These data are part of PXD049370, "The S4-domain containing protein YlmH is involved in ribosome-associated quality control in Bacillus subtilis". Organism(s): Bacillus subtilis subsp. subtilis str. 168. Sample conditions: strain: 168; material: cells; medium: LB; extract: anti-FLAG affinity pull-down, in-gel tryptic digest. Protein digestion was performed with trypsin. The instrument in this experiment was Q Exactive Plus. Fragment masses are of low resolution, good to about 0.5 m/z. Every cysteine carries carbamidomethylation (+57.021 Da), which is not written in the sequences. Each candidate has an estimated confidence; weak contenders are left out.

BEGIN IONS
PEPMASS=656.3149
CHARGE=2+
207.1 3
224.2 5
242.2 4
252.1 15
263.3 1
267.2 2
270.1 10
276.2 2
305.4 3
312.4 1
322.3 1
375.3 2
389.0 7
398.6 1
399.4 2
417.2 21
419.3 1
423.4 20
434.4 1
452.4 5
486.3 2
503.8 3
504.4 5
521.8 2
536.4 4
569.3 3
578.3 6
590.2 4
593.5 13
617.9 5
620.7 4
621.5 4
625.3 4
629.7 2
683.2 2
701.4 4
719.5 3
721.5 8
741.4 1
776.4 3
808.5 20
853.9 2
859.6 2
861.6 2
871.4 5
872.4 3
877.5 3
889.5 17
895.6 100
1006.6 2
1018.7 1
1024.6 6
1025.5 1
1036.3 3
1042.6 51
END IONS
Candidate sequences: {"(+42.01)-NLFSSQGIM(+15.99)EK": "85%"}
Chemical formula: C56H90N14O20S | Calculated mass: 1310.6177 Da | Precursor mass error: -1.8 ppm | Explained intensity: 74% | Bonds covered: 8 of 10 | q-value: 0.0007 | Organism: Bacillus subtilis | Observed mass: 1310.615 Da | Stretches of unproven order: N1-L2, E10-K11
Assigned peaks: a2 = 242.2, b2 = 270.1, y2 = 276.2, b3-H2O = 399.4, b3 = 417.2, y3 = 423.4, b4-H2O = 486.3, b4 = 504.4, y9++ = 521.8, y4 = 536.4, y5 = 593.5, b6-H2O = 701.4, b6 = 719.5, y6 = 721.5, b7 = 776.4, y7 = 808.5, y8-H2O = 877.5, b8 = 889.5, y8 = 895.6, y9-H2O = 1024.6, y9 = 1042.6